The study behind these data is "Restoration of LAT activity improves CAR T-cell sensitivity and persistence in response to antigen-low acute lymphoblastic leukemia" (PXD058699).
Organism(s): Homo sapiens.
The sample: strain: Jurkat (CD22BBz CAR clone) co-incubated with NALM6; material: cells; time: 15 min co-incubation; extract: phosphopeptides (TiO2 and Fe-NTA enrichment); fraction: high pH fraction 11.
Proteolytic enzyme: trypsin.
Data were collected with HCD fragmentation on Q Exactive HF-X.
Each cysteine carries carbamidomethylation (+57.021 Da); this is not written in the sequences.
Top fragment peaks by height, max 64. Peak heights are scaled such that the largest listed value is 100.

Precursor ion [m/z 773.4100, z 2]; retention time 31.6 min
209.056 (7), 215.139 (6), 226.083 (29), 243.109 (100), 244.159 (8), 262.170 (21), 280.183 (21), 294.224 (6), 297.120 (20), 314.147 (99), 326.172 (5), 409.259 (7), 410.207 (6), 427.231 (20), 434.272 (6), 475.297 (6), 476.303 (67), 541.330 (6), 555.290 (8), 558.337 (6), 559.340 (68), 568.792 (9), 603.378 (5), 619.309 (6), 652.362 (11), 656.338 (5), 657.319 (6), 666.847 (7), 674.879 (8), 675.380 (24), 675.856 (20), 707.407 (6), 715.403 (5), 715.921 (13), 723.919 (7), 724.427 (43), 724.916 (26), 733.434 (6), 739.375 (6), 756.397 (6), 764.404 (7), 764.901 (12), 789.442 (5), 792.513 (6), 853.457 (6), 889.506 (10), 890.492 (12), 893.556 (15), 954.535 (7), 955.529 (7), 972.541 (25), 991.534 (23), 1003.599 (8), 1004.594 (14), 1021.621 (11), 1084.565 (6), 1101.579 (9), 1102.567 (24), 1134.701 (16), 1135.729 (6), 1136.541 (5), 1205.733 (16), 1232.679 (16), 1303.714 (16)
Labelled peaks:
226.083  b2-NH3
243.109  b2
262.170  y2-H2O
280.183  y2
297.120  b3-NH3
314.147  b3
326.172  internal PVE
410.207  b4-NH3
427.231  b4
476.303  y4
555.290  b5
559.340  y5-H3PO4
603.378  y11-H3PO4++
652.362  y11++
656.338  b6
657.319  y5
724.427  parent-H3PO4++
739.375  b7-H2O
764.404  parent-H2O++
764.901  parent-NH3++
789.442  y6
792.513  y7-H3PO4
889.506  b8
890.492  y7
893.556  y8-H3PO4
972.541  b9-H3PO4
991.534  y8
1021.621  y9-H3PO4
1101.579  y9-H2O
1102.567  y9-NH3
1134.701  y10-H3PO4
1205.733  y11-H3PO4
1232.679  y10
1303.714  y11
Suggested sequence: NQALQTTK[+4.0251]T[+79.9663]PVEK[+4.0251]
Est. probability: 99%
Alternative assignments: none found
Mods: a SILAC label on K8, phosphorylation on T9 and a SILAC label on K13
Elemental formula: C62H101[2H]8N18O25P
Precursor mass error: +0.2 ppm
Intensity explained: 74%
Cleavages seen: 9 of 12
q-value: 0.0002
Protein match: C2 domain-containing protein 5 (C2CD5, Q86YS7)
Residues: 799-811
Protein's organism: Homo sapiens
Order taken from the database: N1-Q2, P10-V11, E12-K13